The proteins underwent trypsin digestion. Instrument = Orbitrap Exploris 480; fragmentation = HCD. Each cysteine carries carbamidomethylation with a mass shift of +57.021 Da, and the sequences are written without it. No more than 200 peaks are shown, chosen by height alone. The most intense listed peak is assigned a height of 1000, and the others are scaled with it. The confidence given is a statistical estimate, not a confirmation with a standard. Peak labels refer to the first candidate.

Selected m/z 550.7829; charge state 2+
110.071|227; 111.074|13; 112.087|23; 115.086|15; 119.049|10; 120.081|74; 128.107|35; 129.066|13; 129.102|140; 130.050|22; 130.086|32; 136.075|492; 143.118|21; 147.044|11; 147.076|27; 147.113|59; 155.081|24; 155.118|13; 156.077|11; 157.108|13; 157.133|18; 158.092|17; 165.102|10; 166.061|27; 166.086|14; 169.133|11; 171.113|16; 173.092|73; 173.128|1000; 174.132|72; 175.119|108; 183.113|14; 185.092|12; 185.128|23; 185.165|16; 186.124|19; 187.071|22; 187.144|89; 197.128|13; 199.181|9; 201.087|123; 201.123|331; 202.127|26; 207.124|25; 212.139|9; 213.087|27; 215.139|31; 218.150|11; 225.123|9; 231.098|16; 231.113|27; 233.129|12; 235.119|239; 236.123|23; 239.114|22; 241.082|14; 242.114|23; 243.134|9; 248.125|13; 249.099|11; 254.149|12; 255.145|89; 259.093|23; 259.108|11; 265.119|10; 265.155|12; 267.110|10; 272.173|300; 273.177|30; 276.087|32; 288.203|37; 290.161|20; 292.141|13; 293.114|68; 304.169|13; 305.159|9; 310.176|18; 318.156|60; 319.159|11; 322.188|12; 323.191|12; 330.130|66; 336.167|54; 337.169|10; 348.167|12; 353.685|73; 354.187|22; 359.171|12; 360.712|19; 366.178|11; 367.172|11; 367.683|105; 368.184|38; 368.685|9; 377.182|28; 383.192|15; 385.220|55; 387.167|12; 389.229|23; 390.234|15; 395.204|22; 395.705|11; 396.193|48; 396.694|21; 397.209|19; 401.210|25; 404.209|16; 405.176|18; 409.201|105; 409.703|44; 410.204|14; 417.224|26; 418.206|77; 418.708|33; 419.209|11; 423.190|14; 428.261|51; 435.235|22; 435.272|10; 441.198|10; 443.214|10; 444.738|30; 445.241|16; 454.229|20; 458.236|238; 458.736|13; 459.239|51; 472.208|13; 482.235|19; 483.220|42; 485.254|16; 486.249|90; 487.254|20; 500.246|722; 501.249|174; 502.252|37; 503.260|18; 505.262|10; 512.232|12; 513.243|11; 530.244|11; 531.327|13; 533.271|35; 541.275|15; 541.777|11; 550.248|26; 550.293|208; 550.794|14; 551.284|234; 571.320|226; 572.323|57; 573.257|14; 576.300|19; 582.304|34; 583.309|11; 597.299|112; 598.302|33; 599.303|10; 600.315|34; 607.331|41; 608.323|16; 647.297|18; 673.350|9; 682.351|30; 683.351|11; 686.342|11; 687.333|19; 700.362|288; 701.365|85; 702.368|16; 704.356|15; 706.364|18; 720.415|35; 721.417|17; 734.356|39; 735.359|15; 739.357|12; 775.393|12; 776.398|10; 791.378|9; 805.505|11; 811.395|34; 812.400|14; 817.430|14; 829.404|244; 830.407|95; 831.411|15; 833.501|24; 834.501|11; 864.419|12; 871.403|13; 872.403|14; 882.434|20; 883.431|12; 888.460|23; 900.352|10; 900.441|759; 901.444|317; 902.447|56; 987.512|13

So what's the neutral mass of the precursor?
Computed: 1099.551 Da. Method: (m/z − 1.00728) × 2.

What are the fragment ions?
173.128 a2, 900.441 y8, 201.123 b2, 901.444 y8 M+1, 272.173 y2, 458.236 y4, 571.320 y5, 201.087 internal-AE, 175.119 y1, 255.145 y2-NH3, 173.092 internal-AE-CO, 174.132 a2 M+1, 330.130 internal-AEE, 572.323 y5 M+1, 902.447 y8 M+2, 459.239 y4 M+1, 502.252 a5, 215.139 internal-EL-CO, 273.177 y2 M+1, 202.127 b2 M+1, 112.087 R-NH3 immonium, 259.093 internal-EE, 185.128 internal-IA, 187.071 internal-GE, 143.118 internal-LG-CO, 882.434 y8-H2O, 397.209 internal-LGEP, 503.260 a5 M+1, 157.133 internal-IA-CO, 158.092 y1-NH3, 231.098 internal-EE-CO, 171.113 internal-LG, 383.192 b4-H2O, 241.082 internal-EE-H2O, 183.113 b2-H2O, 157.108 y1-H2O, 512.232 b5-H2O, 254.149 b3-H2O, 883.431 y8-H2O M+1, 530.244 b5, 443.214 internal-IAEE, 225.123 internal-EL-H2O, 243.134 internal-EL

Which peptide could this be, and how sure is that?
#1 SIAEELGEPR (high, 99%)

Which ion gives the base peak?
Ion: a2. m/z: 173.128. Corresponds to the first 2 residues (SI), charge 1+, minus CO.

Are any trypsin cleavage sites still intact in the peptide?
None were missed.